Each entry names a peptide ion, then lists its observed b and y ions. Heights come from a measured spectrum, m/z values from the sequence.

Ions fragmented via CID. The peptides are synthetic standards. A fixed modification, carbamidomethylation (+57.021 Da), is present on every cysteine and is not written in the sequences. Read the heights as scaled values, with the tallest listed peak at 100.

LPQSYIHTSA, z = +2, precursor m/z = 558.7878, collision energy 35
1003.484;3 = y(9),
940.489;3 = b(8),
906.432;11 = y(8),
839.441;10 = b(7),
778.373;13 = y(7),
702.382;7 = b(6),
691.341;5 = y(6),
589.298;5 = b(5),
528.278;22 = y(5),
514.264;48 = b(9)++,
502.246;100 = y(9)++,
470.748;31 = b(8)++,
453.719;8 = y(8)++,
426.235;6 = b(4),
420.224;6 = b(7)++,
415.194;13 = y(4),
346.174;1 = y(6)++,
339.203;4 = b(3),
278.135;4 = y(3),
211.144;6 = b(2),
177.087;1 = y(2)

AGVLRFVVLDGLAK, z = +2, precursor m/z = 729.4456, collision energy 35
1329.825;7 = y(12),
1311.778;38 = b(13),
1240.741;36 = b(12),
1230.757;1 = y(11),
1127.657;35 = b(11),
1117.673;1 = y(10),
1070.636;100 = b(10),
961.572;8 = y(9),
955.609;21 = b(9),
842.525;28 = b(8),
814.503;9 = y(8),
743.456;15 = b(7),
715.435;15 = y(7),
693.927;1 = y(13)++,
665.416;3 = y(12)++,
656.393;2 = b(13)++,
644.388;5 = b(6),
620.874;1 = b(12)++,
616.366;18 = y(6),
615.882;4 = y(11)++,
564.332;7 = b(11)++,
559.340;1 = y(10)++,
535.821;2 = b(10)++,
503.282;11 = y(5),
497.319;6 = b(5),
481.289;1 = y(9)++,
478.308;2 = b(9)++,
421.766;2 = b(8)++,
407.755;1 = y(8)++,
388.255;47 = y(4),
372.232;1 = b(7)++,
358.221;1 = y(7)++,
341.218;1 = b(4),
331.234;2 = y(3),
228.134;1 = b(3),
218.150;5 = y(2)

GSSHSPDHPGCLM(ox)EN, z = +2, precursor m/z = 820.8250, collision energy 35
1496.589;1 = y(13),
1409.557;1 = y(12),
1379.547;4 = b(13),
1272.498;26 = y(11),
1232.511;11 = b(12),
1185.466;65 = y(10),
1119.427;6 = b(11),
1088.414;3 = y(9),
973.387;26 = y(8),
959.397;5 = b(10),
902.375;4 = b(9),
836.328;85 = y(7),
805.322;100 = b(8),
792.314;6 = y(14)++,
754.798;82 = b(14)++,
748.798;11 = y(13)++,
739.275;10 = y(6),
705.282;19 = y(12)++,
690.277;24 = b(13)++,
682.253;18 = y(5),
668.263;29 = b(7),
636.753;2 = y(11)++,
616.759;8 = b(12)++,
560.217;7 = b(11)++,
553.237;3 = b(6),
522.223;4 = y(4),
487.197;1 = y(8)++,
480.202;1 = b(10)++,
456.184;39 = b(5),
451.691;1 = b(9)++,
409.139;5 = y(3),
403.165;2 = b(8)++,
369.152;12 = b(4),
262.103;1 = y(2)

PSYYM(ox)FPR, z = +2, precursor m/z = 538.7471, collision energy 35
979.434;58 = y(7),
902.375;2 = b(7),
892.402;100 = y(6),
805.323;8 = b(6),
729.339;59 = y(5),
658.254;6 = b(5),
566.276;30 = y(4),
511.219;8 = b(4),
490.221;3 = y(7)++,
446.705;11 = y(6)++,
419.240;21 = y(3),
365.173;2 = y(5)++,
348.155;11 = b(3),
272.172;13 = y(2),
185.092;18 = b(2),
175.119;2 = y(1)

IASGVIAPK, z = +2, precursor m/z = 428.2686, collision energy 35
742.446;13 = y(8),
709.424;24 = b(8),
671.409;100 = y(7),
612.372;14 = b(7),
584.377;12 = y(6),
541.334;9 = b(6),
527.355;26 = y(5),
336.208;9 = y(7)++,
329.182;3 = b(4),
315.203;14 = y(3),
272.160;7 = b(3),
264.181;1 = y(5)++,
244.166;19 = y(2),
185.128;34 = b(2),
147.113;14 = y(1)